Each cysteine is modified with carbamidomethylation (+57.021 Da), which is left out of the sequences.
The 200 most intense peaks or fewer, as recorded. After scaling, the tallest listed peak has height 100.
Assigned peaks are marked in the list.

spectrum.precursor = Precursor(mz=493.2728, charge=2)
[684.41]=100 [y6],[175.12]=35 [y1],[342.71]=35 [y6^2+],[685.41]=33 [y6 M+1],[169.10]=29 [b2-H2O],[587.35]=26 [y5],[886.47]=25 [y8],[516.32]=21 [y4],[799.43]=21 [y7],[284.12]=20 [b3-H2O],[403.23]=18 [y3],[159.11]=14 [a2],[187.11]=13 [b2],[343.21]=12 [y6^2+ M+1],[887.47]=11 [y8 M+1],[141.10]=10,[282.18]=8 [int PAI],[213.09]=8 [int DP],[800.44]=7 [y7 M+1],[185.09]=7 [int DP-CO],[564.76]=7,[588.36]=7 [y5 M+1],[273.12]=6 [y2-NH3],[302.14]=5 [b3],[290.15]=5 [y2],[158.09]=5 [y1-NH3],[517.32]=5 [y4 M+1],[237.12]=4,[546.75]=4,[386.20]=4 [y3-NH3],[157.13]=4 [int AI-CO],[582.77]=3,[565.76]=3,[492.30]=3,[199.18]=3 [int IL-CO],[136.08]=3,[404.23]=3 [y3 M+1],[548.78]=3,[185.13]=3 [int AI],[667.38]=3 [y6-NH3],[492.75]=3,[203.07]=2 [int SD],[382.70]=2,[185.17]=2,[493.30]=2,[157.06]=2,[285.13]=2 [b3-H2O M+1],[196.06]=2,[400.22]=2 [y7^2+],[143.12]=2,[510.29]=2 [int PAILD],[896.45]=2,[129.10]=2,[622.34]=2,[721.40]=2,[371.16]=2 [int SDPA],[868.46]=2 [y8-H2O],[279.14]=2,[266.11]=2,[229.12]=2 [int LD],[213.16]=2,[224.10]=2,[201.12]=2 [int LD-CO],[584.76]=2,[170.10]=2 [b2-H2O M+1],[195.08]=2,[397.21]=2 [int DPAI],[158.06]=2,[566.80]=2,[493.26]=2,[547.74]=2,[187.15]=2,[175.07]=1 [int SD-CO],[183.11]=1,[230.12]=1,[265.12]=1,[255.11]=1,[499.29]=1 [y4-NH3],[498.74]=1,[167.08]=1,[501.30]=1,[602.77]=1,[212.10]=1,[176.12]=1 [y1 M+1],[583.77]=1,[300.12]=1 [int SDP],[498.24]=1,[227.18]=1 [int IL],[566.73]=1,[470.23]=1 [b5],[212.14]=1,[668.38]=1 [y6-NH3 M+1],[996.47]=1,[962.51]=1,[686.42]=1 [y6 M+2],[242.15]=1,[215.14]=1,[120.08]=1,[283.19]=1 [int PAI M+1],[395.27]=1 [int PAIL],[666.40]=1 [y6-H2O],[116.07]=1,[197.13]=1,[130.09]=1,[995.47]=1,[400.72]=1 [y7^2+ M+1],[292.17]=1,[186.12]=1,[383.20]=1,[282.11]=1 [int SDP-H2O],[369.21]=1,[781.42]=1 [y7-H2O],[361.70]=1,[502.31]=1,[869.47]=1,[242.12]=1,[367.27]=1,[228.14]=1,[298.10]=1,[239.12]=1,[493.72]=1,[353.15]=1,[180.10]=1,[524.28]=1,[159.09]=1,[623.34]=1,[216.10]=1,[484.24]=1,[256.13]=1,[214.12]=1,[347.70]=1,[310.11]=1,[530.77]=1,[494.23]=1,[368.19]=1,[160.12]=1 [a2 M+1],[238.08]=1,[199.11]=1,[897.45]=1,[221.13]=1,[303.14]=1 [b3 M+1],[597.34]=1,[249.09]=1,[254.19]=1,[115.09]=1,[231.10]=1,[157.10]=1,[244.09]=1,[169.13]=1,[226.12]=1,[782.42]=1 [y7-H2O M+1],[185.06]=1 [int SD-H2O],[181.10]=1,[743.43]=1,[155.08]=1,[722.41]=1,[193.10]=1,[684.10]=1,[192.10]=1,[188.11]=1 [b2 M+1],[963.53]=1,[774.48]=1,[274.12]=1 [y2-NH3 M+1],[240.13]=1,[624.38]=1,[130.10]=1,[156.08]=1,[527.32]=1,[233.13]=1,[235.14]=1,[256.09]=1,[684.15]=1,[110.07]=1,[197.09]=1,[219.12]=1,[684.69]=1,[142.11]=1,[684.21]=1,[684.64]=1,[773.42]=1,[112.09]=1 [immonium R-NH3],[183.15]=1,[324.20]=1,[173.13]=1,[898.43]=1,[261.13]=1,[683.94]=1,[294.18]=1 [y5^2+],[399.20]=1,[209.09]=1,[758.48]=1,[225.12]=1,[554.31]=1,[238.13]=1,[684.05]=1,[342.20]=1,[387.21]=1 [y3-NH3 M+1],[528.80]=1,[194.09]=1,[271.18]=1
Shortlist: {"VSDPAILDR": "99%"}
Modifications: none
Elemental formula: C42H72N12O15
Mass error: +7.1 ppm
Share of listed intensity explained: 77%
Bonds covered: 8 of 8
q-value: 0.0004
From protein: Tumor necrosis factor ligand superfamily member 10 (MGAL_10B011385, A0A8B6DJQ5)
Position in protein: 284-292
Protein's organism: Mytilus galloprovincialis
Order not shown by the fragments: none

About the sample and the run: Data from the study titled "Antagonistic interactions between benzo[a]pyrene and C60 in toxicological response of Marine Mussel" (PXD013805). The material is from Mytilus galloprovincialis. Digestive gland homogenised in RIPA buffer; 100 µg protein digested by FASP with trypsin, STAGE-tip cleanup; nano RSLC separation, positive ESI on Orbitrap Velos Pro, data-dependent top-10 CID, label-free. Sample details: material: digestive gland. Proteins were digested with trypsin. Recorded on LTQ Orbitrap Velos.